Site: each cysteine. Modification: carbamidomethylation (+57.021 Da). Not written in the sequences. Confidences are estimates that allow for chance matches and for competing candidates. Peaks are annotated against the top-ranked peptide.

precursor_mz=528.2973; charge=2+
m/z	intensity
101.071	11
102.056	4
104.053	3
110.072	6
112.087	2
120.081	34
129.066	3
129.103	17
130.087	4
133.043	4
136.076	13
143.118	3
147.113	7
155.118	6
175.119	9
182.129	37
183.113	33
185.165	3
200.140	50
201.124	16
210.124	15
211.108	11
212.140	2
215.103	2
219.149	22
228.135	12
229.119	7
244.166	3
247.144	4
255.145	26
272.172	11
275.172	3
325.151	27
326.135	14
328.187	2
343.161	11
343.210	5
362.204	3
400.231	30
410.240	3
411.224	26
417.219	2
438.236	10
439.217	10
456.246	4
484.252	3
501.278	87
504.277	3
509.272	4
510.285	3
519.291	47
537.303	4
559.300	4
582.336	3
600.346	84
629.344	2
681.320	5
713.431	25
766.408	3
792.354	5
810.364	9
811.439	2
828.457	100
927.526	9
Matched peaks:
101.071 → a1
112.087 → imm(R-NH3)
129.066 → int(GA)
175.119 → y1
183.113 → int(VT-H2O)
200.140 → a2
201.124 → int(VT)
210.124 → b2-H2O
211.108 → b2-NH3
215.103 → int(VD)
228.135 → b2
229.119 → int(DI)
255.145 → y2-NH3
272.172 → y2
325.151 → b3-H2O
326.135 → b3-NH3
328.187 → int(VDI)
343.161 → b3
343.210 → y3
400.231 → y4
438.236 → b4-H2O
439.217 → b4-NH3
456.246 → b4
484.252 → y5-NH3
501.278 → y5
519.291 → parent-H2O++
537.303 → b5-H2O
582.336 → y6-H2O
600.346 → y6
713.431 → y7
766.408 → b8-H2O
811.439 → y8-NH3
828.457 → y8
927.526 → y9
Rank 1: QVDIVTGAPR, 99%
Mods: none
Molecular formula: C45H78N14O15
Intensity explained: 74%
Cleavages seen: 9 of 9
Stretches of unproven order: none
Apparently also in the isolation window: FVEGDFNTK (2+, m/z 528.76): y1 147.113, b2 247.144, y3 362.204, y4 509.272, y6 681.320, y7 810.364

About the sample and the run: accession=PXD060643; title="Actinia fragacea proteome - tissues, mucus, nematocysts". The sample was sourced from Actinia fragacea. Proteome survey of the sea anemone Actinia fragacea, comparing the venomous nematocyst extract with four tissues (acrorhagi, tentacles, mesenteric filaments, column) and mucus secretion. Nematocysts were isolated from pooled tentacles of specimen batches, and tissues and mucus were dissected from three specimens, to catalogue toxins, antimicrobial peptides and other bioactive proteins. Sample conditions: extract: SDT buffer protein extract, trypsin digest. For digestion, trypsin was used. Acquisition details: instrument Q Exactive HF, fragmentation HCD.